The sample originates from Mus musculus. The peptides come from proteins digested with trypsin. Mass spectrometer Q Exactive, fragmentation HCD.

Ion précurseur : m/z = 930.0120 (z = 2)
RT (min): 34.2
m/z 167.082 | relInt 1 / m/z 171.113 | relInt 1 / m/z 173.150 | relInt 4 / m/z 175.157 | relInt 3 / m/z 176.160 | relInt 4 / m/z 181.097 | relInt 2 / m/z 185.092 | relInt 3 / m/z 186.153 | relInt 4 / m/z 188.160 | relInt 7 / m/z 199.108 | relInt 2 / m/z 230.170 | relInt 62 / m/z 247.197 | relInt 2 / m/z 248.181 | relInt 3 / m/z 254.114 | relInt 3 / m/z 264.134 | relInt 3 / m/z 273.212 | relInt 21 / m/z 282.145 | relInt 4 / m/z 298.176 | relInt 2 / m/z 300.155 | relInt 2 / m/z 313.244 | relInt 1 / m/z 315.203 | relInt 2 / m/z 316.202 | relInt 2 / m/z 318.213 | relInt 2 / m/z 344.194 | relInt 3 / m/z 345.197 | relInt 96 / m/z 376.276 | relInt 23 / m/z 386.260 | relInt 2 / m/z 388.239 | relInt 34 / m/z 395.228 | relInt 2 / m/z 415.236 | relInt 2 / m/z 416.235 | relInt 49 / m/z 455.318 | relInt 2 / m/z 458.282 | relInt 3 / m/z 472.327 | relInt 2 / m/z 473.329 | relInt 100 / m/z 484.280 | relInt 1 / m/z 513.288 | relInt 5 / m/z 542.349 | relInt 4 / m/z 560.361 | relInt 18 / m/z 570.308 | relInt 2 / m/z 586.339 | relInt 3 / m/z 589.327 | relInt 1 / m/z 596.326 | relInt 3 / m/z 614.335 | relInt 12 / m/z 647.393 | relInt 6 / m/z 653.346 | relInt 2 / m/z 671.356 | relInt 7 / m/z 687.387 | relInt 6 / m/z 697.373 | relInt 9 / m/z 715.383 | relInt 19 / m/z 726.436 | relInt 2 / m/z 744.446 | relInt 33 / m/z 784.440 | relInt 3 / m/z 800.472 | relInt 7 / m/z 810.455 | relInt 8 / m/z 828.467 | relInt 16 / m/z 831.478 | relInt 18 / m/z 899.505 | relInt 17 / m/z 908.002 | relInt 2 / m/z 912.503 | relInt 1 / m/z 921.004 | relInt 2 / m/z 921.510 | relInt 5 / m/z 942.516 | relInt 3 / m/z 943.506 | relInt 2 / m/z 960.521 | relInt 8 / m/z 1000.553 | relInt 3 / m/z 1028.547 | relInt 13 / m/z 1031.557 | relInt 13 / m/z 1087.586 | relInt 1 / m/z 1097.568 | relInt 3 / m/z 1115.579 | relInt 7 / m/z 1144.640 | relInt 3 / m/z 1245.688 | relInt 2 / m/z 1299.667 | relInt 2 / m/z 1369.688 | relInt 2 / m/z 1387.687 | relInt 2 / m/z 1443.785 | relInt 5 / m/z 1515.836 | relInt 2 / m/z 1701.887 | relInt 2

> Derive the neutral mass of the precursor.
1858.009 Da [(m/z − 1.00728) × 2].

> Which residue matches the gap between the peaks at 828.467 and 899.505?
Gap of 71.038 observed, consistent with residue mass 71.037 for alanine (A).

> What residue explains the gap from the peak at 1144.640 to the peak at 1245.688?
Here the gap is 101.048, a match for threonine (T) with its residue mass of 101.048.

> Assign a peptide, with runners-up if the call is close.
[+229.1629]-DAPTTLAESPSSPK[+229.1629]
P(correct): 0.99
Alternatives: none

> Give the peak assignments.
- 473.329: y2
- 345.197: b1
- 230.170: intact tag
- 416.235: b2
- 388.239: a2
- 744.446: y5
- 376.276: y1
- 715.383: b5
- 831.478: y6
- 560.361: y3
- 899.505: b7
- 828.467: b6
- 1028.547: b8
- 1031.557: y8
- 614.335: b4
- 697.373: b5-18
- 810.455: b6-18
- 960.521: y7
- 1115.579: b9
- 800.472: a6
- 647.393: y4
- 687.387: a5
- 513.288: b3
- 921.510: p-18^2+i
- 1443.785: y12
- 282.145: internal PTT-18
- 542.349: y3-18
- 942.516: y7-18
- 1097.568: b9-18
- 1000.553: a8
- 596.326: b4-18
- 185.092: internal SP
- 1144.640: y9
- 586.339: a4
- 181.097: internal PT-18
- 921.004: p-18^2
- 199.108: internal PT
- 1299.667: b11
- 455.318: y2-18
- 1245.688: y10
- 300.155: internal PTT
- 726.436: y5-18
- 484.280: internal PTTLA
- 171.113: internal PT-28
- 167.082: internal SP-18
- 1087.586: a9

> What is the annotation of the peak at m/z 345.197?
m/z 345.197 is b1: the first residue (D), charge 1+.

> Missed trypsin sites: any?
None.

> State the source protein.
Nascent polypeptide-associated complex subunit alpha, muscle-specific form (Naca, P70670), residues 1481 to 1494.

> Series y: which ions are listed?
y1, y2, y3, y4, y5, y6, y7, y8, y9, y10 and y12.